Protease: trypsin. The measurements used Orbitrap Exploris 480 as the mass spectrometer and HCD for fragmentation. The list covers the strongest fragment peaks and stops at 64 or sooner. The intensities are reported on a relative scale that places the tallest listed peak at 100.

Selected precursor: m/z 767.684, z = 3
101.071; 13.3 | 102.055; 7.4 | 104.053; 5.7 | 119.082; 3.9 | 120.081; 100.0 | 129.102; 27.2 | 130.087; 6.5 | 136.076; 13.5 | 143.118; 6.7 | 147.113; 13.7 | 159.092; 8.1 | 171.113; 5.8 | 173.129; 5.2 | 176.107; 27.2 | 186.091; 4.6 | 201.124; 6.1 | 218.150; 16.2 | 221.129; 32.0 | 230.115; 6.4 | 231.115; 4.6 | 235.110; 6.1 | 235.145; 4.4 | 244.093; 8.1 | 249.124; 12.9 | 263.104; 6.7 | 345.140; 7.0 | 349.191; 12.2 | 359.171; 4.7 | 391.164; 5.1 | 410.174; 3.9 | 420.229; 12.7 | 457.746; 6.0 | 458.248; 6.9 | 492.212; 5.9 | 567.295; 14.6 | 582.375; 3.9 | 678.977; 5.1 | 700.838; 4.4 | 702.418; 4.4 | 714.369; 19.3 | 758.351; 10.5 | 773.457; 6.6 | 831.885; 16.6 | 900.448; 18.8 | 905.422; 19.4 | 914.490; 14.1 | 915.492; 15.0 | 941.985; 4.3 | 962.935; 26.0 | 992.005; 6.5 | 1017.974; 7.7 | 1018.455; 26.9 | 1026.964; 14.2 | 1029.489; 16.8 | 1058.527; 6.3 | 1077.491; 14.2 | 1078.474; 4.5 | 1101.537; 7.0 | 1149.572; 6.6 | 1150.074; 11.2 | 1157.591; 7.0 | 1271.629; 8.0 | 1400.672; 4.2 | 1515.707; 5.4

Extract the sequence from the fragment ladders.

For precursor m/z 767.684 and charge 3+: neutral mass 2300.030 Da.

The y-ion series, read from the C-terminus, with a start of 19.018 (water plus a proton):
y1 147.113: +128.095 = K
y2 218.150: +71.037 = A
y3 349.191: +131.041 = M
y4 420.229: +71.038 = A
y5 567.295: +147.066 = F
y6 714.369: +147.074 = F
y7 900.448: +186.079 = W
y8 1029.489: +129.041 = E
y9 1157.591: +128.102 = K
y10 1271.629: +114.038 = N
y11 1400.672: +129.043 = E
y12 1515.707: +115.035 = D
Going from the last y ion to the whole peptide (MH+): 785.33 = a gap (residues unknown)

Reading from the N-terminal end, the b series starts at a proton (1.007):
b2 249.124: +248.117 = perhaps F + T (order unknown)
b4 492.212: +243.088 = perhaps D + Q, or E + N, or G + W (order unknown)

The complement of y 1515.707 lies 294.13 from b 492.212: possibly F + F

Result: [248.117 Da][243.088 Da][294.13 Da]DENKEWFFAMAK, incomplete where a mass is shown.

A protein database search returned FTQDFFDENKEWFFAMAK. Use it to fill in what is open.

The gap of 248.117 is FT, calculated 248.116.
The gap of 243.088 is QD, calculated 243.086.
The gap of 294.13 is FF, calculated 294.137.
The whole peptide comes to 2300.025 Da, against 2300.030 measured.

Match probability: 0.99
Assignments:
  101.071 Q immonium
  102.055 E immonium
  104.053 M immonium
  120.081 F immonium
  129.102 y1-18
  130.087 y1-17
  147.113 y1
  159.092 W immonium
  201.124 y2-17
  218.150 y2
  221.129 a2
  230.115 internal-TQ
  231.115 b2-18
  235.110 internal-DF-28
  244.093 internal-QD
  249.124 b2
  263.104 internal-DF
  345.140 internal-TQD
  349.191 y3
  359.171 b3-18
  391.164 internal-QDF
  410.174 internal-DFF
  420.229 y4
  492.212 b4
  567.295 y5
  700.838 y11(2+)
  714.369 y6
  758.351 y12(2+)
  831.885 y13(2+)
  900.448 y7
  905.422 y14(2+)
  962.935 y15(2+)
  1018.455 y16-17(2+)
  1026.964 y16(2+)
  1029.489 y8
  1077.491 y17(2+)
  1157.591 y9
  1271.629 y10
  1400.672 y11
  1515.707 y12